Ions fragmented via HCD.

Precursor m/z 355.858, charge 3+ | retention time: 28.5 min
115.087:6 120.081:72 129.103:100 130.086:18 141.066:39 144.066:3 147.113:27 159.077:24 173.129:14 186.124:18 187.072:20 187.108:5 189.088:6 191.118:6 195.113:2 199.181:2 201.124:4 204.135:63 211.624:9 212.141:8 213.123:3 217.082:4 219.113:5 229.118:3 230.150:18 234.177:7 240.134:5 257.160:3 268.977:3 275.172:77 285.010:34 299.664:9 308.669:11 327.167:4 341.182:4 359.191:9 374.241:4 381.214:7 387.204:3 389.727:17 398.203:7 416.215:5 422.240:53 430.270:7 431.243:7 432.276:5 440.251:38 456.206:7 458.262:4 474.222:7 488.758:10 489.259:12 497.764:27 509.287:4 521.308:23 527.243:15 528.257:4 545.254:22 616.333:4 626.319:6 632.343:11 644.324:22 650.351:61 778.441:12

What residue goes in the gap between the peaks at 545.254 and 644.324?
It works out to 99.070, which fits valine (V) (residue mass 99.068).

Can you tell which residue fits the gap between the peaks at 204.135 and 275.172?
The gap equals 71.037 and corresponds to alanine (A), which has a residue mass of 71.037.

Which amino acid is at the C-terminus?
The residue is lysine (K).

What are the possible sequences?
ADTKEVFAGK, probability 99%

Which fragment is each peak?
120.081 [imm. F] | 129.103 [y1-H2O] | 130.086 [y1-NH3] | 147.113 [y1] | 159.077 [a2] | 186.124 [y2-H2O] | 187.072 [b2] | 187.108 [y2-NH3] | 189.088 [DT-CO internal] | 191.118 [FA-CO internal] | 201.124 [EV-CO internal] | 204.135 [y2] | 211.624 [y4++] | 212.141 [TK-H2O internal] | 217.082 [DT internal] | 219.113 [FA internal] | 229.118 [EV internal] | 230.150 [TK internal] | 257.160 [y3-H2O] | 275.172 [y3] | 341.182 [TKE-H2O internal] | 359.191 [TKE internal] | 381.214 [y7-NH3++] | 389.727 [y7++] | 398.203 [b4-H2O] | 416.215 [b4] | 422.240 [y4] | 431.243 [y8-H2O++] | 440.251 [y8++] | 458.262 [TKEV internal] | 474.222 [DTKE internal] | 488.758 [y9-H2O++] | 489.259 [y9-H2O++ iso1] | 497.764 [y9++] | 521.308 [y5] | 527.243 [b5-H2O] | 545.254 [b5] | 616.333 [a6] | 626.319 [b6-H2O] | 632.343 [y6-H2O] | 644.324 [b6] | 650.351 [y6] | 778.441 [y7]

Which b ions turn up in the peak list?
b2, b4, b5 and b6.